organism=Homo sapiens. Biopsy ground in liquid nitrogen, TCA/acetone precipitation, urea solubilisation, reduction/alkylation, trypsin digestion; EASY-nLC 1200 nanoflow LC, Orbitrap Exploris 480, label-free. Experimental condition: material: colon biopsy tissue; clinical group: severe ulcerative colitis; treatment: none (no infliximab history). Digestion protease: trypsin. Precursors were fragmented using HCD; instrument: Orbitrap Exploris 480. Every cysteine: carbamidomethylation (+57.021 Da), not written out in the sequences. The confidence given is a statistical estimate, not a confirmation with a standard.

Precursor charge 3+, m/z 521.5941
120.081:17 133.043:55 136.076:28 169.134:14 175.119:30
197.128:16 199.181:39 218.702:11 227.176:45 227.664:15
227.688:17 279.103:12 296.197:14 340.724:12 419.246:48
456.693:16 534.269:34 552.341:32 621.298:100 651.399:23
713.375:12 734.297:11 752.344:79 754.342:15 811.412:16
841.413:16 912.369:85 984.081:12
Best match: LLEPVVCMSDMLR
Probability correct: 0.99
Modifications: only the fixed ones
Theoretical neutral mass: 1561.7666 Da
Explained intensity: 76%
Bonds covered: 8 of 12
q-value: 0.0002
From protein: Vacuolar protein sorting-associated protein 4A (VPS4A, Q9UN37)
Residues: 397-409
Measured neutral mass: 1561.760 Da
Order taken from the database: E3-V5, M11-L12
What each peak is:
133.043	Imm-C(cam)
169.134	internal PV-CO
175.119	y1
197.128	internal PV
199.181	a2
227.176	b2
296.197	internal PVV
419.246	y3
456.693	y7++
534.269	y4
552.341	b5
621.298	y5
651.399	b6
752.344	y6
912.369	y7